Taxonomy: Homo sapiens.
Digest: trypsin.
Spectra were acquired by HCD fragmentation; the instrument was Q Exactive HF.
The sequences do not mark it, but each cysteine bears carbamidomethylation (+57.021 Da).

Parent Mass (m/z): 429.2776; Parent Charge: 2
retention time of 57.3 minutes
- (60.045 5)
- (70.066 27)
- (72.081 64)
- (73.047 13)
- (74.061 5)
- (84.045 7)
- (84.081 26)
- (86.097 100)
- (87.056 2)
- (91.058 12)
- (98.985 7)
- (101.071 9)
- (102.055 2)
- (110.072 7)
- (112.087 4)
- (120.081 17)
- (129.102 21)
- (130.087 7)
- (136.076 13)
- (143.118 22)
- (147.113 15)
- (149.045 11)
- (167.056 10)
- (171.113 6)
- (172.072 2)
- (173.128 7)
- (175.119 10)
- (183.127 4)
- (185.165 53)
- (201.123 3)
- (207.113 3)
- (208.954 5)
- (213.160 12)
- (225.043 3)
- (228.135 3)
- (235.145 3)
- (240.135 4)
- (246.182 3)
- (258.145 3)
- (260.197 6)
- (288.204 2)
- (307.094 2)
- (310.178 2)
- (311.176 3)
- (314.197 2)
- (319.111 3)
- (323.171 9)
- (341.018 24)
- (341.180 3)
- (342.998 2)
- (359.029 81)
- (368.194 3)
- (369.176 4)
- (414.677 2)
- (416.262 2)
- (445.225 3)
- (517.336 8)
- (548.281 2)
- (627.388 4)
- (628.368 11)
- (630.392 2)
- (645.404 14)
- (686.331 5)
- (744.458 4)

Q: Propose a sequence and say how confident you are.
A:
- LVQGSILK (confident, 98%)

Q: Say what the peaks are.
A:
| m/z | ion |
|---|---|
| 147.113 | y1 |
| 260.197 | y2 |
| 517.336 | y5 |
| 744.458 | y7 |
| 213.160 | b2 |
| 129.102 | y1-H2O |
| 130.087 | y1-NH3 |
| 627.388 | y6-H2O |
| 628.368 | y6-NH3 |
| 314.197 | y6-H2O^2 |
| 185.165 | a2 |
| 173.128 | SI-CO internal |
| 201.123 | SI internal |
| 228.135 | VQ internal |
| 240.135 | GSI-H2O internal |
| 258.145 | GSI internal |
| 60.045 | imm S |
| 72.081 | imm V |
| 84.045 | imm Q-NH3 |
| 84.081 | imm K-NH3 |
| 86.097 | imm L/I |
| 101.071 | imm Q |

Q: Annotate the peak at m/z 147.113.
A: Peak at m/z 147.113, assigned y1: the last residue (K), charge 1+.